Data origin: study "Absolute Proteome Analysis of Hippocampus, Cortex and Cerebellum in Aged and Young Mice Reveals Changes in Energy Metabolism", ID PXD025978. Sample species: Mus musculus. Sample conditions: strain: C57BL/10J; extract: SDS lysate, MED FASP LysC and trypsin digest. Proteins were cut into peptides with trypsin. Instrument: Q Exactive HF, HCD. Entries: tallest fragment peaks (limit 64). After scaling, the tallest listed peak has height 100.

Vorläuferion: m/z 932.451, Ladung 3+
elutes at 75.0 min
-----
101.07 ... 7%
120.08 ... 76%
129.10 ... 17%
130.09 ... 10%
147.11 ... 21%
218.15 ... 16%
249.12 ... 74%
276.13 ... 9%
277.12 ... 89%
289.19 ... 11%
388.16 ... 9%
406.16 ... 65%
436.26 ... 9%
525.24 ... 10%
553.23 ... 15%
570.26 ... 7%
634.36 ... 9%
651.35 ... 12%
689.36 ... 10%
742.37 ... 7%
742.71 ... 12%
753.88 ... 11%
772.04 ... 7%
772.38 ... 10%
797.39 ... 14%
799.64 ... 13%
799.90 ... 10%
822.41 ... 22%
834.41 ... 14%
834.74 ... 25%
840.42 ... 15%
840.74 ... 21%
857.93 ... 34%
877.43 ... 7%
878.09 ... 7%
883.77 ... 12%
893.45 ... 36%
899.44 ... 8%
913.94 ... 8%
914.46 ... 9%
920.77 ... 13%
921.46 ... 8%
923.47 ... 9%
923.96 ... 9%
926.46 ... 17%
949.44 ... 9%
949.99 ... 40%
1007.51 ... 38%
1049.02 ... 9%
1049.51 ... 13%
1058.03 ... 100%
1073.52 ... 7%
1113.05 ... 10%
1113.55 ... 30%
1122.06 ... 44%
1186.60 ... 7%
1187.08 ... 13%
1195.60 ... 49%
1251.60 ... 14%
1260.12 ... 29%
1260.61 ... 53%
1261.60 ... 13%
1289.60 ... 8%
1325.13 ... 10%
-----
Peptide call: FEEFQTDLAAHEERVNEVSQFAAK
Confidence in the match: high, 99%
Chemical formula: C123H183N33O42; Backbone bonds with an ion: 16 of 23; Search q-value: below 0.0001; From protein: Spectrin alpha chain, non-erythrocytic 1 (Sptan1, P16546); Protein positions: 191-214; Organism: Mus musculus
Fragment ions:
147.11  y1
218.15  y2
289.19  y3
436.26  y4
651.35  y6
689.36  y12^2
753.88  y13^2
822.41  y14^2
857.93  y15^2
893.45  y16^2
949.99  y17^2
1007.51  y18^2
1058.03  y19^2
1122.06  y20^2
1195.60  y21^2
797.39  y21^3
1260.12  y22^2
277.12  b2
406.16  b3
553.23  b4
1289.60  b11
1325.13  b23^2
129.10  y1-H2O
130.09  y1-NH3
1049.02  y19-H2O^2
1049.51  y19-NH3^2
1113.05  y20-H2O^2
1113.55  y20-NH3^2
1186.60  y21-H2O^2
1187.08  y21-NH3^2
1251.60  y22-NH3^2
388.16  b3-H2O
249.12  a2
525.24  a4
926.46  precursor-H2O^3
276.13  internal-FQ
101.07  imm. Q
120.08  imm. F
1260.61  y22^2 13C